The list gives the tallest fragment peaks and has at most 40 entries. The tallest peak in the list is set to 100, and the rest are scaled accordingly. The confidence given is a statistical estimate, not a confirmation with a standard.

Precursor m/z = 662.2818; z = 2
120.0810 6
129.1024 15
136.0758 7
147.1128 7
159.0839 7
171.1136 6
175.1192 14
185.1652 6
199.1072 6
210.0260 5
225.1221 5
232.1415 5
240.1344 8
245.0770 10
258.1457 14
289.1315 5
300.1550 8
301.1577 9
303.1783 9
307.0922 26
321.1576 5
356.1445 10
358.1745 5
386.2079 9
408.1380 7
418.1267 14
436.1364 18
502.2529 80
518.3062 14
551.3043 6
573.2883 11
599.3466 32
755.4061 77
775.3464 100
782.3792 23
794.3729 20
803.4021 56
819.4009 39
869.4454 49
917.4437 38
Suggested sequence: (fo)-YDEIDSAPEEK [80%]
Measured neutral mass: 1322.549 Da
Ion assignments:
y1-H2O: 129.1024
imm. Y: 136.0758
y1: 147.1128
y2-H2O: 258.1457
b2: 307.0922
int PEE: 356.1445
a3: 408.1380
b3-H2O: 418.1267
b3: 436.1364
y4: 502.2529
y5: 573.2883
y7: 775.3464

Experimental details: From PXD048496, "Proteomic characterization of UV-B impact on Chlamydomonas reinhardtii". Species of origin: Chlamydomonas reinhardtii. Experimental condition: material: cells, membrane-enriched pellet; treatment: control (UV-B blocked); time: 16 h; medium: High Salt Medium. For digestion, trypsin was used. Spectra were acquired on Q Exactive HF.